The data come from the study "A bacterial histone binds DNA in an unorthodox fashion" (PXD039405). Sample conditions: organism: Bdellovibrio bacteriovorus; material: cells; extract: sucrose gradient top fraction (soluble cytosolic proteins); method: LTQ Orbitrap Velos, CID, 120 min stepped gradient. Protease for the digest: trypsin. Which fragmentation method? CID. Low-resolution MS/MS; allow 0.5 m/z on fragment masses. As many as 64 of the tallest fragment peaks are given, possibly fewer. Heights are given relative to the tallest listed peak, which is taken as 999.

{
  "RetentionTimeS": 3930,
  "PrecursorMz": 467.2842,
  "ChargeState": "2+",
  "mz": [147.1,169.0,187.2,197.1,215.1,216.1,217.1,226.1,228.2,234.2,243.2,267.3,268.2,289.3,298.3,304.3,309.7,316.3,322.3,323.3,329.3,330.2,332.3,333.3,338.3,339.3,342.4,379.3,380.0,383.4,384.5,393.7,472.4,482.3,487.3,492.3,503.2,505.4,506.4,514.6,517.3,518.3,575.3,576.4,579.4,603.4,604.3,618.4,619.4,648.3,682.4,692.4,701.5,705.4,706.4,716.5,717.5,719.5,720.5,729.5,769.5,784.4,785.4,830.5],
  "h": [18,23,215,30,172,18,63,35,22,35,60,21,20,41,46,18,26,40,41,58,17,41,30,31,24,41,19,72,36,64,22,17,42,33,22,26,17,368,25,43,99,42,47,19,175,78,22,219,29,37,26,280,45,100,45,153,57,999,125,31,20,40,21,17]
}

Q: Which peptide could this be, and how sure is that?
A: TLTIATVSK [0.99]

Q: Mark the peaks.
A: 147.1 y1, 234.2 y2, 333.3 y3, 505.4 y5, 618.4 y6, 719.5 y7, 215.1 b2, 217.1 y2-NH3, 487.3 y5-H2O, 701.5 y7-H2O, 197.1 b2-H2O, 298.3 b3-H2O, 482.3 b5-H2O, 682.4 b7-H2O, 769.5 b8-H2O, 187.2 a2, 506.4 y5 M+1, 619.4 y6 M+1, 720.5 y7 M+1

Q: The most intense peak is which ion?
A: The ion observed at m/z 719.5 is y7. It represents the last 7 residues (TIATVSK), charge 1+.